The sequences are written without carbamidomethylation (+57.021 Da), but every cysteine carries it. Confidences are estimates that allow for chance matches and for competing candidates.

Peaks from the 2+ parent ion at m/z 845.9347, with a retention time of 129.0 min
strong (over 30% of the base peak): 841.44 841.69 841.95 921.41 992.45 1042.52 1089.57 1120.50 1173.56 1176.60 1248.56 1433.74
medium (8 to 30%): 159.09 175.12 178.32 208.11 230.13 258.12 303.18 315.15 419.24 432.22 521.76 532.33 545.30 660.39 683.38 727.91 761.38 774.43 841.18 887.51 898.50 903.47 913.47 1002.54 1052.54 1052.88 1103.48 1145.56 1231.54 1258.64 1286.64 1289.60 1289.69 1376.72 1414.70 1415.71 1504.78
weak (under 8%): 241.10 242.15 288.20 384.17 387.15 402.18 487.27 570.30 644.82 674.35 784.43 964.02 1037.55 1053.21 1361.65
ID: WAGSLSSDINQLMLR (confidence 99%)
Modifications: none
Molecular formula: C73H119N21O23S
Precursor mass error: +2.4 ppm
Intensity explained: 39%
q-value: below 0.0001
Measured neutral mass: 1689.855 Da
Order not shown by the fragments: none
Ions assigned: imm. W = 159.09, y1 = 175.12, a2 = 230.13, b2 = 258.12, y2 = 288.20, b3 = 315.15, b4-H2O = 384.17, b4 = 402.18, y3 = 419.24, y4 = 532.33, y5 = 660.39, y6 = 774.43, y7 = 887.51, y8 = 1002.54, y9 = 1089.57, y10 = 1176.60, y11 = 1289.69, y12 = 1376.72, y13 = 1433.74, y14 = 1504.78
Probable co-eluting peptide: GREVQITEEMIQQACSELEQR (3+, m/z 845.41): y2 = 303.18, y3 = 432.22, y4 = 545.30, b5 = 570.30, y5 = 674.35, b6 = 683.38, y6 = 761.38, b7 = 784.43, b8 = 913.47, y7 = 921.41, y8 = 992.45, b9 = 1042.52, y9 = 1120.50, b10 = 1173.56, y10 = 1248.56, b11 = 1286.64, y11 = 1361.65, b12 = 1414.70

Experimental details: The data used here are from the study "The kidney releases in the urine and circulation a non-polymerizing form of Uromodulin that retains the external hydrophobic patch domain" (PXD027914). The sample: organism: Homo sapiens; method: Orbitrap Fusion Lumos, trypsin digest, EThcD. Peptides were produced with trypsin as the protease. The experiment used HCD for fragmentation.